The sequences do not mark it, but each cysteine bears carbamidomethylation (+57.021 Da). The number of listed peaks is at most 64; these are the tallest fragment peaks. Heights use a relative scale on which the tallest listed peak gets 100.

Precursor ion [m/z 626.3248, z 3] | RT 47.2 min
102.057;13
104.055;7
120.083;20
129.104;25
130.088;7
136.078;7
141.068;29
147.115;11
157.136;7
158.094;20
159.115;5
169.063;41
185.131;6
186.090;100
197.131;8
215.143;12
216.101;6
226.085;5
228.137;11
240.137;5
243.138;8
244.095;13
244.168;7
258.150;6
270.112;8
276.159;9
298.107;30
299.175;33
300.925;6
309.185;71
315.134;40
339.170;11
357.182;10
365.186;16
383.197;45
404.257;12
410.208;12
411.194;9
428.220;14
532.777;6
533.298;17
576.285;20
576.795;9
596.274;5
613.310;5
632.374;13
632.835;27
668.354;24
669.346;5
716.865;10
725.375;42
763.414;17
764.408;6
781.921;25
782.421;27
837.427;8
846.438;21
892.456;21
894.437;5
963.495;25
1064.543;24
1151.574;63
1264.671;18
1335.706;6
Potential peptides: {"ANELNALSTAEMVEKEK": 0.99}
PTMs: none; Calculated monoisotopic mass: 1875.9248 Da; Explained intensity: 78%; Backbone bonds with an ion: 15 of 16; Organism: Carnobacterium maltaromaticum
Marked peaks:
102.057: imm. E
104.055: imm. M
129.104: y1-H2O+
130.088: y1-NH3+
147.115: y1+
157.136: internal-AL-CO
158.094: a2+
169.063: b2-NH3+
185.131: internal-AL
186.090: b2+
215.143: internal-EL-CO
216.101: internal-NE-CO
226.085: internal-NE-H2O
228.137: internal-LN
243.138: internal-EL
244.095: internal-NE
258.150: y2-H2O+
276.159: y2+
298.107: b3-NH3+
299.175: internal-LNA
315.134: b3+
339.170: internal-NEL-H2O
357.182: internal-NEL
404.257: y3+
410.208: b4-H2O+
411.194: b4-NH3+
428.220: b4+
532.777: y9++
533.298: y4+
576.285: y10++
596.274: b6-NH3+
613.310: b6+
632.374: y5+
632.835: y11++
668.354: y12++
716.865: y13-NH3++
725.375: y13++
763.414: y6+
781.921: y14++
782.421: y14++ iso1
837.427: y15-H2O++
846.438: y15++
892.456: y7+
963.495: y8+
1064.543: y9+
1151.574: y10+
1264.671: y11+
1335.706: y12+

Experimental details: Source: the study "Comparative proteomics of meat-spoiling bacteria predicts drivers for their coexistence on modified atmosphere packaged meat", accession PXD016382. Experimental condition: material: bacterial cells; medium: meat simulation medium; time: exponential growth phase. Peptides were generated by digestion with trypsin. Peptides were fragmented with HCD and the spectra were recorded on Q Exactive HF-X.